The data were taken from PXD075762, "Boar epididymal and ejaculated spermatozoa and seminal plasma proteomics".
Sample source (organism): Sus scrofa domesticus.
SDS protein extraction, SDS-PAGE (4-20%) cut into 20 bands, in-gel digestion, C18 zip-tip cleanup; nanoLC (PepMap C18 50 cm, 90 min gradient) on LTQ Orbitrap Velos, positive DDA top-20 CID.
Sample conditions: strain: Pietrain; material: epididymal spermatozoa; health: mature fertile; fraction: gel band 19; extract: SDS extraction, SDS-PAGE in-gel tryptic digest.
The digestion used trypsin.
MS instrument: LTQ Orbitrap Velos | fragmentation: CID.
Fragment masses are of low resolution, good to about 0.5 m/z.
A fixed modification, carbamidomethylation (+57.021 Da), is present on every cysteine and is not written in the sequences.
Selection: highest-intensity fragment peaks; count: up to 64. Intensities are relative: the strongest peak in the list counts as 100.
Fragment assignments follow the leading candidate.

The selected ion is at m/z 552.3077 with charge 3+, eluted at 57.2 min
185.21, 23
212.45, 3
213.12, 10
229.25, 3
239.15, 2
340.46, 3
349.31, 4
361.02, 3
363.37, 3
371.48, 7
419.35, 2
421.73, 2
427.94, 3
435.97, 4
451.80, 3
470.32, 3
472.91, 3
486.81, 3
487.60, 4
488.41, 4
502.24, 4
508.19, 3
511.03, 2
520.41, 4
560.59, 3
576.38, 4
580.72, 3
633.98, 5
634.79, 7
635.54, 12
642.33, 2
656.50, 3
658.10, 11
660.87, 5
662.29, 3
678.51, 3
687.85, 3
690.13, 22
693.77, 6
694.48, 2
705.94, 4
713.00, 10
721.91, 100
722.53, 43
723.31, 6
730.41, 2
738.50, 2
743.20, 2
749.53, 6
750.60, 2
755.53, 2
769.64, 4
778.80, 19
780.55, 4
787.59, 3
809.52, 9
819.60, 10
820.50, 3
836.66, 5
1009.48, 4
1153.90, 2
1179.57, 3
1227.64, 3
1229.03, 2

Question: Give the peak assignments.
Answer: y4 at 487.60; y6 at 749.53; y7 at 836.66; y10 at 1227.64; y11²⁺ at 678.51; y12²⁺ at 721.91; y13²⁺ at 778.80; b2 at 213.12; b6 at 656.50; b7 at 819.60; y2-NH3 at 229.25; y12-H2O²⁺ at 713.00; a2 at 185.21; y6 13C at 750.60; b7 13C at 820.50

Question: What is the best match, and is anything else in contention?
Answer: {"VISKLDYSDFQIVK": "99%"}

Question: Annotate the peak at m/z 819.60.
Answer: What appears at m/z 819.60 is b7, namely the first 7 residues (VISKLDY), charge 1+.